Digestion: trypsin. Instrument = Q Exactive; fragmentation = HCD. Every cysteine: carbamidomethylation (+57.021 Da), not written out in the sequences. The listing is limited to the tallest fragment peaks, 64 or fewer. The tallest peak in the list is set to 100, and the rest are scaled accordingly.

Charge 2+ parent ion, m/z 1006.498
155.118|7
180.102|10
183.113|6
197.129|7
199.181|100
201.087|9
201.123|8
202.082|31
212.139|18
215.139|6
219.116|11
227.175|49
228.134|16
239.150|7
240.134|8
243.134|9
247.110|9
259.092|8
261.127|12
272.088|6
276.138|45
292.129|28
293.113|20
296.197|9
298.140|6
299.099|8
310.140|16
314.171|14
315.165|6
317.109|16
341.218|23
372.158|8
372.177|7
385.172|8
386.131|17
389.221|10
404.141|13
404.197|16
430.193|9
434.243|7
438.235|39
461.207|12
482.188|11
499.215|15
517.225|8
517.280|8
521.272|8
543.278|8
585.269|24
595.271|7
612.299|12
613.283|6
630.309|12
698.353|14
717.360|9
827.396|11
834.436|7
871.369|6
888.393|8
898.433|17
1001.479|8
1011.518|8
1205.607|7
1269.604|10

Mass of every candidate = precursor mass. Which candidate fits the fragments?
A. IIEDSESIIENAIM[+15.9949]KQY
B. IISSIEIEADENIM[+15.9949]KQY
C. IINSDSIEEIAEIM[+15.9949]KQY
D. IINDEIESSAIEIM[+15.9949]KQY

Choice C (IINSDSIEEIAEIM[+15.9949]KQY). Matched fragment ions of the b and y series: 5 for A, 5 for B, 13 for C and 9 for D.

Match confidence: very high
Fragment assignments:
m/z 310.140: y2
m/z 438.235: y3
m/z 585.269: y4
m/z 698.353: y5
m/z 827.396: y6
m/z 898.433: y7
m/z 1011.518: y8
m/z 1269.604: y10
m/z 227.175: b2
m/z 341.218: b3
m/z 543.278: b5
m/z 630.309: b6
m/z 1001.479: b9
m/z 292.129: y2-H2O
m/z 293.113: y2-NH3
m/z 521.272: y4-CH4SO
m/z 834.436: y7-CH4SO
m/z 1205.607: y10-CH4SO
m/z 612.299: b6-H2O
m/z 613.283: b6-NH3
m/z 199.181: a2
m/z 183.113: int(SI-H2O)
m/z 201.087: int(AE)
m/z 201.123: int(SI)
m/z 202.082: int(NS)
m/z 215.139: int(IE-CO)
m/z 228.134: int(IN)
m/z 243.134: int(IE)
m/z 259.092: int(EE)
m/z 261.127: int(IM[+15.9949])
m/z 276.138: int(M[+15.9949]K)
m/z 299.099: int(NSD-H2O)
m/z 314.171: int(EIA)
m/z 315.165: int(INS)
m/z 317.109: int(NSD)
m/z 372.177: int(IEE)
m/z 389.221: int(IM[+15.9949]K)
m/z 404.141: int(NSDS)
m/z 404.197: int(M[+15.9949]KQ)
m/z 430.193: int(INSD)
m/z 461.207: int(AEIM[+15.9949])
m/z 517.280: int(IM[+15.9949]KQ)